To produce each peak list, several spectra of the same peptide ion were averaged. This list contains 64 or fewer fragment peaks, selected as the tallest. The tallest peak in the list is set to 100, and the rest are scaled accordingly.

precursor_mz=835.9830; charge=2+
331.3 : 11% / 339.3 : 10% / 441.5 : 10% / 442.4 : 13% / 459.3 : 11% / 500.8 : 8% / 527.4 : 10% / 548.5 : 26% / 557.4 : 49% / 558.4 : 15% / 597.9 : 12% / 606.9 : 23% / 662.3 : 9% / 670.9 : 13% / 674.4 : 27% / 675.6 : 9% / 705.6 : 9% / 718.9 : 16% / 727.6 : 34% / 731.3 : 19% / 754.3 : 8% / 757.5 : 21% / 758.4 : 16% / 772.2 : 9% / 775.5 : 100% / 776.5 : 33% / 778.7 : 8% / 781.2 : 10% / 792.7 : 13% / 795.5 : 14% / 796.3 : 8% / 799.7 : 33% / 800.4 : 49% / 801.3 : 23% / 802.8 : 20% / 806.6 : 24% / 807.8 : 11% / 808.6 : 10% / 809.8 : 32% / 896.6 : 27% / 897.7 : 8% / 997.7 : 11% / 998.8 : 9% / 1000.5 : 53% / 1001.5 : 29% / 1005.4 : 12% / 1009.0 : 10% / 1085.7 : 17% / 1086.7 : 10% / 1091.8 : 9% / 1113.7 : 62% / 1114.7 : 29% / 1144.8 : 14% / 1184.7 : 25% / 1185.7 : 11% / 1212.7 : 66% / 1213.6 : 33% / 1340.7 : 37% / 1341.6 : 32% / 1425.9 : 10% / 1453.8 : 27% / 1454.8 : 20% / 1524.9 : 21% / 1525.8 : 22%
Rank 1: RIQEFTPQLVQLAK - 99%
Chemical formula: C76H127N21O21
Calculated mass: 1669.9515 Da
Matched intensity: 62%
Cleavages seen: 10 of 13
Protein match: Mannose-6-phosphate isomerase (pmi40, O43014)
Position in protein: 194-207
Protein's organism: Schizosaccharomyces pombe
Residues the ladder does not order: R1-E4
Peak annotations: 331.3 [y3], 459.3 [y4], 799.7 [y7], 896.6 [y8], 997.7 [y9], 1144.8 [y10], 527.4 [b4], 674.4 [b5], 775.5 [b6], 1000.5 [b8], 1113.7 [b9], 557.4 [b9++], 1212.7 [b10], 1340.7 [b11], 1453.8 [b12], 727.6 [b12++], 1524.9 [b13], 442.4 [y4-NH3], 757.5 [b6-H2O], 675.6 [b5 13C], 776.5 [b6 13C], 897.7 [y8 13C], 998.8 [y9 13C], 1001.5 [b8 13C], 1114.7 [b9 13C], 1213.6 [b10 13C], 1341.6 [b11 13C], 1454.8 [b12 13C], 1525.8 [b13 13C]

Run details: The analysed material came from Schizosaccharomyces pombe. Ion dissociation was performed by CID. Fragment tolerance: 0.5 m/z.